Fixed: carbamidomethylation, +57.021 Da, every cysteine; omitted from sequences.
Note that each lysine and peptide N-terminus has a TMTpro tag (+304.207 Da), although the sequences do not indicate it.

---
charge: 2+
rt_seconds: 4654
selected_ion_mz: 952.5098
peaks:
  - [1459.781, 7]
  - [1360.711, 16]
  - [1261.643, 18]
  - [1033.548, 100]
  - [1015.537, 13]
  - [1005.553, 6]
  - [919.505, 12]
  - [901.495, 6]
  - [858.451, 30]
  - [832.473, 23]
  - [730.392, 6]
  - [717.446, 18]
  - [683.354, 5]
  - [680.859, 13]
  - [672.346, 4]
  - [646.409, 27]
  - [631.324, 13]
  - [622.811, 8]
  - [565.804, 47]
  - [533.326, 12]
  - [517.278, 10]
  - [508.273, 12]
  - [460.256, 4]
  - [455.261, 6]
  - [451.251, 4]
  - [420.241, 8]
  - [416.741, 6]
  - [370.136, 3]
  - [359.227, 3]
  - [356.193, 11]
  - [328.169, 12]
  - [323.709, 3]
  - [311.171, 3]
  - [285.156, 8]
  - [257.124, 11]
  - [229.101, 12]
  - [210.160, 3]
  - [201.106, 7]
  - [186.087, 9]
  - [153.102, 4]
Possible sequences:
1) DLIADSNPMVVANAVA, probability 99%
Mods: only the fixed ones
Formula: C76[13C]7H139N19[15N]2O27S
Monoisotopic mass: 1903.0046 Da
Precursor error: +0.3 ppm
Share of listed intensity explained: 64%
Observed mass: 1903.005 Da
Specificity: one end was not made by the enzyme
Fragment matches:
186.087: AN internal
201.106: PM-CO internal
229.101: PM internal
257.124: ANA internal
285.156: VAN internal
328.169: PMV internal
356.193: y4-H2O
420.241: b1
533.326: b2
646.409: b3
717.446: b4
832.473: b5
901.495: b6-H2O
919.505: b6
1005.553: a7
1015.537: b7-H2O
1033.548: b7
1261.643: b9
1360.711: b10
1459.781: b11

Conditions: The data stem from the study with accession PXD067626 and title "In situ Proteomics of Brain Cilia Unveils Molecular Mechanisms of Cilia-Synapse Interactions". Sample: Mus musculus. Conditions of this sample: extract: streptavidin-enriched biotinylated proteins; fraction: fraction 5. For digestion, trypsin was used. How were the ions fragmented? By HCD.